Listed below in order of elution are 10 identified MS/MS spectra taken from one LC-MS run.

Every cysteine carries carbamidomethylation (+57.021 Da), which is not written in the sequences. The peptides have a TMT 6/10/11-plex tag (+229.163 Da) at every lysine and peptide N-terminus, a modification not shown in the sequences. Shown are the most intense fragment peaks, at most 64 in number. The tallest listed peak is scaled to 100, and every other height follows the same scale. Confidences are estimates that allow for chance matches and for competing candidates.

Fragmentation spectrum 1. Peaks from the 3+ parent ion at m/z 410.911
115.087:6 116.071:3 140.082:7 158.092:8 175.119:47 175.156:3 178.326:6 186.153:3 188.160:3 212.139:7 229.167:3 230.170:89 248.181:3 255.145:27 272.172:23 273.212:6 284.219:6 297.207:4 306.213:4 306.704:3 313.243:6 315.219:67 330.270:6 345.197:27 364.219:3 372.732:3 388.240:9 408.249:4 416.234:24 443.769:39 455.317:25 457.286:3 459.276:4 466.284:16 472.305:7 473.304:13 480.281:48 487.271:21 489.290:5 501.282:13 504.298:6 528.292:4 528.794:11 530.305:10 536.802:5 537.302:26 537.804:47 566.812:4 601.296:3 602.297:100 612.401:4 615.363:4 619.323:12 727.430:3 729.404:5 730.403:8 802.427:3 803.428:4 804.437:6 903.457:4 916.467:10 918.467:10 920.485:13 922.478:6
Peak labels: 175.119 y1+ | 272.172 y2+ | 315.219 y3++ | 372.732 y4++ | 408.249 y5++ | 443.769 y6++ | 345.197 b1+ | 416.234 b2+ | 487.271 b3+ | 602.297 b4+ | 480.281 b5++ | 158.092 y1-NH3+ | 255.145 y2-NH3+ | 612.401 y3-NH3+ | 306.704 y3-NH3++ | 727.430 y4-NH3+ | 364.219 y4-NH3++ | 388.240 a2+ | 459.276 a3+ | 455.317 KP internal | 615.363 AADK internal | 230.170 cleaved tag
Proposed peptide: DAADKPR, confident
Mods: only the fixed ones | Share of listed intensity explained: 64% | Measured neutral mass: 1229.711 Da

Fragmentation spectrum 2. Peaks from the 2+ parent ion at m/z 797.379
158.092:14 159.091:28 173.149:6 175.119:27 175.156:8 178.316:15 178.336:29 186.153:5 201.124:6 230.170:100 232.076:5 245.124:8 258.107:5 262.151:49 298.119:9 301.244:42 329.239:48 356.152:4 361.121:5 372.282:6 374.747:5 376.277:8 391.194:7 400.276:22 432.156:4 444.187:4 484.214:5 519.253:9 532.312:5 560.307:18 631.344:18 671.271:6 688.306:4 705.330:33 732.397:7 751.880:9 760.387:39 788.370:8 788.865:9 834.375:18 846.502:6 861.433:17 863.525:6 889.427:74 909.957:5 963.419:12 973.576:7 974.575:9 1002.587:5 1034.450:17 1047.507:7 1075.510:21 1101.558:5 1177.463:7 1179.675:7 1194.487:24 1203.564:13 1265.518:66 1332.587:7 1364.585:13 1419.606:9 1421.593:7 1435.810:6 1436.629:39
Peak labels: 175.119 y1+ | 262.151 y2+ | 391.194 y3+ | 519.253 y4+ | 705.330 y5+ | 834.375 y6+ | 963.419 y7+ | 1034.450 y8+ | 1194.487 y9+ | 1265.518 y10+ | 329.239 b1+ | 400.276 b2+ | 560.307 b3+ | 631.344 b4+ | 760.387 b5+ | 889.427 b6+ | 1075.510 b7+ | 1203.564 b8+ | 158.092 y1-NH3+ | 245.124 y2-NH3+ | 688.306 y5-NH3+ | 1177.463 y9-NH3+ | 301.244 a1+ | 372.282 a2+ | 532.312 a3+ | 861.433 a6+ | 1047.507 a7+ | 788.370 precursor-H2O++ | 788.865 precursor-NH3++ | 232.076 AC internal | 258.107 QE internal | 361.121 CAE internal | 432.156 ACAE internal | 444.187 EWQ internal | 159.091 immonium W | 230.170 cleaved tag
Proposed peptide: VACAEEWQESR, confident
Mods: only the fixed ones | Share of listed intensity explained: 76% | Measured neutral mass: 1592.743 Da

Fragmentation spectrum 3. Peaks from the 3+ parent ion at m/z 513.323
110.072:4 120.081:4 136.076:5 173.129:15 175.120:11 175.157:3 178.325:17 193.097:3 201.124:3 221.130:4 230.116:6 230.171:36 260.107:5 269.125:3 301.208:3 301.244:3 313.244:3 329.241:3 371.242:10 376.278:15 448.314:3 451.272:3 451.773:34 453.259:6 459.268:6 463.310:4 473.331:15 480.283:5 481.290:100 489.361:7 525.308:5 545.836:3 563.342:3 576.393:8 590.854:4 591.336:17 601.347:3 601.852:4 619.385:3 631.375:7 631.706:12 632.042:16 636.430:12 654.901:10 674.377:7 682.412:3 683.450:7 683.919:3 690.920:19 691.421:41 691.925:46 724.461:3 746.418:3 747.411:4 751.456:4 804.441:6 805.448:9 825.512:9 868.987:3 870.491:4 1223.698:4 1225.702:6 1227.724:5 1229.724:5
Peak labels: 376.278 y1+ | 489.361 y2+ | 636.430 y3+ | 751.456 y4+ | 619.385 y6++ | 301.208 b1+ | 451.773 b4++ | 525.308 b5++ | 120.081 immonium F | 230.171 cleaved tag
Proposed peptide: AKEDFLK, probable
Mods: only the fixed ones | Share of listed intensity explained: 19% | Measured neutral mass: 1536.947 Da

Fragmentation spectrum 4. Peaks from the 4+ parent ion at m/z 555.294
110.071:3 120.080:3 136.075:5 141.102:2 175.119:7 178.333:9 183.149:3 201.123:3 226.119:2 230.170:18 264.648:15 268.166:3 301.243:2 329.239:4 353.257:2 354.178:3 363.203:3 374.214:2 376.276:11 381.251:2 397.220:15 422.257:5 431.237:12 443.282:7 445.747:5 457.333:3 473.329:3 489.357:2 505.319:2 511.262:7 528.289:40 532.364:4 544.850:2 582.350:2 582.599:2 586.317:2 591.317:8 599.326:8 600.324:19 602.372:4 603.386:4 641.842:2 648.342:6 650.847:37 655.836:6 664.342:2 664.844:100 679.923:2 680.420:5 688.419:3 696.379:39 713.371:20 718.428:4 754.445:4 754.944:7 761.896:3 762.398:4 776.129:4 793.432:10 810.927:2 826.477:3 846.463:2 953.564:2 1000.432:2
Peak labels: 175.119 y1+ | 374.214 y3+ | 431.237 y4+ | 528.289 y5+ | 264.648 y5++ | 599.326 y6+ | 696.379 y7+ | 793.432 y8+ | 397.220 y8++ | 445.747 y9++ | 511.262 y15+++ | 329.239 b1+ | 443.282 b2+ | 422.257 b5++ | 600.324 b9++ | 664.844 b10++ | 713.371 b11++ | 761.896 b12++ | 826.477 b5-NH3+ | 591.317 b9-H2O++ | 655.836 b10-H2O++ | 301.243 a1+ | 226.119 APG internal | 354.178 PGAQ internal | 363.203 PPPA internal | 120.080 immonium F | 230.170 cleaved tag | 762.398 b12++ 13C
Proposed peptide: VNPFRPGDSEPPPAPGAQR, confident
Mods: only the fixed ones | Share of listed intensity explained: 70% | Measured neutral mass: 2217.147 Da

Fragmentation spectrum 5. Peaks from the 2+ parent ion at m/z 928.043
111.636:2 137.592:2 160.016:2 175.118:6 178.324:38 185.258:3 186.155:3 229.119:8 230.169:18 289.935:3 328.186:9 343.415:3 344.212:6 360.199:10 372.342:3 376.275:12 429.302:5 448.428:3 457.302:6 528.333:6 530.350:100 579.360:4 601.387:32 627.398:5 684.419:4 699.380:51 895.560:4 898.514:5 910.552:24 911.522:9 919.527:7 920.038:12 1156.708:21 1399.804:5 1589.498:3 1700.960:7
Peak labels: 175.118 y1+ | 360.199 y3+ | 699.380 y6+ | 344.212 b1+ | 457.302 b2+ | 528.333 b3+ | 627.398 b4+ | 684.419 b5+ | 1156.708 b7+ | 429.302 a2+ | 919.527 precursor-NH3++ | 230.169 cleaved tag
Proposed peptide: NIAVGKDPLEGQR, confident
Mods: only the fixed ones | Share of listed intensity explained: 33% | Measured neutral mass: 1854.071 Da

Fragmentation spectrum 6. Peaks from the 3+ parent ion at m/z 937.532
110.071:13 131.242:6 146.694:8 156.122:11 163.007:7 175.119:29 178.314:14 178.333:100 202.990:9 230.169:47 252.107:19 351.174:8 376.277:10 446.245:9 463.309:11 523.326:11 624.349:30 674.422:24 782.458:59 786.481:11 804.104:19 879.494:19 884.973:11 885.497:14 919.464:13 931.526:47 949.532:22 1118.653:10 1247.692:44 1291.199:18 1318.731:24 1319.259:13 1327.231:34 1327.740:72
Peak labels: 175.119 y1+ | 786.481 y7+ | 674.422 y10++ | 782.458 y12++ | 1118.653 y16++ | 446.245 b2+ | 523.326 b5++ | 1247.692 b7+ | 624.349 b7++ | 1318.731 b18++ | 931.526 precursor-H2O+++ | 230.169 cleaved tag
Proposed peptide: SEEKISDSEGFKANLSLLR, probable
Mods: only the fixed ones | Share of listed intensity explained: 43% | Measured neutral mass: 2809.574 Da

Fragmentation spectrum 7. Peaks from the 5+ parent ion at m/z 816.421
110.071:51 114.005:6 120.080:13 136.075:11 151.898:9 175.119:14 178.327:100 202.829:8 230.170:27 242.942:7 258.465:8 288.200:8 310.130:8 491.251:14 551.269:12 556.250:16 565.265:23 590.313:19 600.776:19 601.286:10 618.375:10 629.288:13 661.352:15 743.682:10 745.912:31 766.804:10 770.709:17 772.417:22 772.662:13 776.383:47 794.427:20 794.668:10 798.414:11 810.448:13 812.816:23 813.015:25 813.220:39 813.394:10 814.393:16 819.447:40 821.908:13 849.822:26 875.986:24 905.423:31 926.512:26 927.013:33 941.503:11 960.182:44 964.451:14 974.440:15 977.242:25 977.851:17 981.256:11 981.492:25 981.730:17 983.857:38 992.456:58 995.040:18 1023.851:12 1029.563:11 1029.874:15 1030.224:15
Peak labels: 175.119 y1+ | 288.200 y2+ | 960.182 y21+++ | 983.857 y22+++ | 1029.563 y23+++ | 491.251 b2+ | 590.313 b3+ | 661.352 b4+ | 776.383 b5+ | 905.423 b6+ | 992.456 b7+ | 565.265 b8++ | 600.776 b9++ | 629.288 b10++ | 974.440 b7-H2O+ | 556.250 b8-H2O++ | 812.816 precursor-H2O^5 | 813.015 precursor-NH3^5 | 110.071 immonium H | 120.080 immonium F | 230.170 cleaved tag | 813.220 precursor-NH3^5 13C
Proposed peptide: TCVADESHAGCEKSLHTLFGDELCKVASLR, probable
Mods: only the fixed ones | Share of listed intensity explained: 44% | Measured neutral mass: 4077.069 Da

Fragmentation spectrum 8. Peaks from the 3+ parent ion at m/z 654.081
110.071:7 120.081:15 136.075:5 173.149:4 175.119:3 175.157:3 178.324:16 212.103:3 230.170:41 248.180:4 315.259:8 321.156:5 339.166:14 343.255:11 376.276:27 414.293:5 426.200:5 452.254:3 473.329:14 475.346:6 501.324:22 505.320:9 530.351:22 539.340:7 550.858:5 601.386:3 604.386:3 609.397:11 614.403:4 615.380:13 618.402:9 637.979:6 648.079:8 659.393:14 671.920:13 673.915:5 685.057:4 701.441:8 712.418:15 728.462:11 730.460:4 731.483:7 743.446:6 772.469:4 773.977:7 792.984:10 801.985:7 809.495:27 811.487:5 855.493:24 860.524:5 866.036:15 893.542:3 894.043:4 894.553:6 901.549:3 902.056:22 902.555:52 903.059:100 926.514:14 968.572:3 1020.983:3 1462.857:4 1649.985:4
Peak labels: 376.276 y1+ | 505.320 y2+ | 618.402 y3+ | 731.483 y4+ | 860.524 y5+ | 609.397 y6++ | 673.915 y7++ | 730.460 y8++ | 773.977 y9++ | 809.495 y10++ | 343.255 b1+ | 414.293 b2+ | 501.324 b3+ | 614.403 b4+ | 743.446 b5+ | 550.858 b6++ | 615.380 b7++ | 671.920 b8++ | 728.462 b9++ | 792.984 b10++ | 315.259 a1+ | 473.329 a3+ | 648.079 precursor-H2O+++ | 230.170 cleaved tag
Proposed peptide: IASLEKELLEK, confident
Mods: only the fixed ones | Share of listed intensity explained: 39% | Measured neutral mass: 1959.221 Da
Likely co-fragmented peptide: ISAPNVDFNLEGPK (3+), giving 530.351 y3+ | 659.393 y4+ | 712.418 b5+ | 811.487 b6+ | 926.514 b7+

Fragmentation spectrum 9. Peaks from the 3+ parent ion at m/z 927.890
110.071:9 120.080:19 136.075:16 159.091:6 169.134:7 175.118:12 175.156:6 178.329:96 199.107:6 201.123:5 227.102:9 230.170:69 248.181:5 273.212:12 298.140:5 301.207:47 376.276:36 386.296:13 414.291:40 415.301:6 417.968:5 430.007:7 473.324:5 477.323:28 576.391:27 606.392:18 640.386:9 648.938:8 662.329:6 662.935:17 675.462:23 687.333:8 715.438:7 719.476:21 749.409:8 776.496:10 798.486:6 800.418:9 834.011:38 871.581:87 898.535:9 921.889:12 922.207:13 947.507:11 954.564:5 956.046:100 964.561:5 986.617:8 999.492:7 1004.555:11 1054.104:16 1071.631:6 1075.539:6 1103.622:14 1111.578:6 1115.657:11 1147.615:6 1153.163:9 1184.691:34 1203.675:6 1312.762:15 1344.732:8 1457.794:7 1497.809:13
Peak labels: 376.276 y1+ | 477.323 y2+ | 576.391 y3+ | 675.462 y4+ | 871.581 y6+ | 986.617 y7+ | 1115.657 y8+ | 1344.732 y10+ | 1457.794 y11+ | 1184.691 y17++ | 301.207 b1+ | 414.291 b2+ | 640.386 b4+ | 606.392 b7++ | 662.935 b8++ | 719.476 b9++ | 776.496 b10++ | 834.011 b11++ | 898.535 b12++ | 956.046 b13++ | 1054.104 b15++ | 273.212 a1+ | 386.296 a2+ | 921.889 precursor-H2O+++ | 922.207 precursor-NH3+++ | 199.107 PE-CO internal | 201.123 VT internal | 227.102 PE internal | 798.486 PELTK internal | 230.170 cleaved tag
Proposed peptide: ALPELTKLLNDEDPVVVTK, confident
Mods: only the fixed ones | Share of listed intensity explained: 66% | Measured neutral mass: 2780.648 Da

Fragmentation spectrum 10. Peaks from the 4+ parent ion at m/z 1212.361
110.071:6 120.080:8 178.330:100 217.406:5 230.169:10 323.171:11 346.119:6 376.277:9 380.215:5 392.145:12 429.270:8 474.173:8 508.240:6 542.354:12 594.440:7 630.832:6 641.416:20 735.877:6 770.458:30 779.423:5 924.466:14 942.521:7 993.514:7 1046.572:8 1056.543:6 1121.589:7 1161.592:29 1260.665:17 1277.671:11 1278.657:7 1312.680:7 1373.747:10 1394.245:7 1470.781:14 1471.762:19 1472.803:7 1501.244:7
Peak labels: 376.277 y1+ | 942.521 y6+ | 1056.543 y7+ | 1470.781 y11+ | 1312.680 y22++ | 429.270 b2+ | 542.354 b3+ | 641.416 b4+ | 770.458 b5+ | 1046.572 b7+ | 1161.592 b8+ | 1260.665 b9+ | 1373.747 b10+ | 346.119 ACN internal | 392.145 FED internal | 110.071 immonium H | 120.080 immonium F | 230.169 cleaved tag
Proposed peptide: QALVEFEDVLGACNAVNYAADNQIYIAGHPAFVNYSTSQK, probable
Mods: only the fixed ones | Share of listed intensity explained: 47% | Measured neutral mass: 4845.415 Da

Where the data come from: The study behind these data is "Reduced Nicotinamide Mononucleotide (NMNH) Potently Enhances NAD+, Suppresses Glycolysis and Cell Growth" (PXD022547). Species of origin: Homo sapiens. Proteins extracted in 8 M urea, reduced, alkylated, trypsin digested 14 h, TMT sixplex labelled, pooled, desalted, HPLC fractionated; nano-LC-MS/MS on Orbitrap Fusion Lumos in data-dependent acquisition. The sample: material: cultured cells. Digest: trypsin. Instrument and fragmentation method: Orbitrap Fusion Lumos, HCD.